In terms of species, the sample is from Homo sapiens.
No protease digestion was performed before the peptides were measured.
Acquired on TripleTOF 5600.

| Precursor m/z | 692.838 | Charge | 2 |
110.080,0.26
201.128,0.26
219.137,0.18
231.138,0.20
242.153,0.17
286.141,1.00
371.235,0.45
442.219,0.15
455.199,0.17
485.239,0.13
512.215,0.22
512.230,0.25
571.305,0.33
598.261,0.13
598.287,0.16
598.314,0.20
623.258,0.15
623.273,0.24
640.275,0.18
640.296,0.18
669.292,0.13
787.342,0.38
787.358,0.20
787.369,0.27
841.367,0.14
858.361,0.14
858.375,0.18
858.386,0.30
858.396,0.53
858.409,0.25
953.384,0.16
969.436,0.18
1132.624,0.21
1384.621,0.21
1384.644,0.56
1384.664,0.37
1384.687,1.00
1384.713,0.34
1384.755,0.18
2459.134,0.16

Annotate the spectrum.
455.199 y5 | 512.215 y6 +G | 640.275 y7 +Q | 787.342 y8 +F | 858.386 y9 +A | 286.141 b3 +IGD | 598.314 b6 +LQA | 598.287 b12(2+) | 623.258 y7-17 | 841.367 y9-17 | 969.436 y10-17 | 1384.644 parent

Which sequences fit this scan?
IGDLQAFQGHGAGN 99%

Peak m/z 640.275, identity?
m/z: 640.275 | Ion: y7 | Description: the last 7 residues (QGHGAGN), charge 1+

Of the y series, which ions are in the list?
y5, y6, y7, y8 and y9.

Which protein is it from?
Amino acid transporter heavy chain SLC3A2 (SLC3A2, P08195), residues 227 to 240.

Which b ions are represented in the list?
b3, b6 and b12.